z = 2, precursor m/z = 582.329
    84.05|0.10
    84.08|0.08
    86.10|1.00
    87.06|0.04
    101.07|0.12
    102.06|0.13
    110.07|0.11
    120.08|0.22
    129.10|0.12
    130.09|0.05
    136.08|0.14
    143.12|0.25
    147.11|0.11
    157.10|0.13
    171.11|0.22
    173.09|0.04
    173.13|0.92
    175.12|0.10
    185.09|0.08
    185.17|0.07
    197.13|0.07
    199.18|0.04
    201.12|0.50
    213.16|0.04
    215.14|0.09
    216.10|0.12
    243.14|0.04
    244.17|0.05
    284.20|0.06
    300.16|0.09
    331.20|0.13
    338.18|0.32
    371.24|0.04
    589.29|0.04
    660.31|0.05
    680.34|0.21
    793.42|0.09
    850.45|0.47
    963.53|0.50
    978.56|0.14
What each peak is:
175.12	y1 +R
338.18	y2 +Y
680.34	y5 +VQD
793.42	y6 +L
850.45	y7 +G
963.53	y8 +L
201.12	b2 +TV
173.13	a2
143.12	internal LG-CO
171.11	internal LG
185.17	internal VL-CO
213.16	internal VL
284.20	internal LGL
84.05	Q-NH3 immonium
86.10	L/I immonium
101.07	Q immonium
136.08	Y immonium
Best match: TVLGLVQDYR (confidence 99%)
Calculated mass: 1162.6346 Da
Cleavages seen: 6 of 9
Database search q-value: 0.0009
Protein: 2'-5'-oligoadenylate synthase 3 (OAS3, A0A3Q2HTX9)
Protein positions: 256-265
Species: Equus caballus
Observed mass: 1162.643 Da
Order not shown by the fragments: T1-V2, V6-D8

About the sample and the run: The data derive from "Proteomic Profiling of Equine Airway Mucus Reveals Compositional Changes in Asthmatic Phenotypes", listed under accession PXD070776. Sample source (organism): Equus caballus. The sample: material: airway mucus from bronchoalveolar lavage fluid; extract: Alcian Blue precipitated mucus pellet, FASP tryptic digest. The proteins were cleaved with trypsin. The measurements used Q Exactive HF as the mass spectrometer and HCD for fragmentation.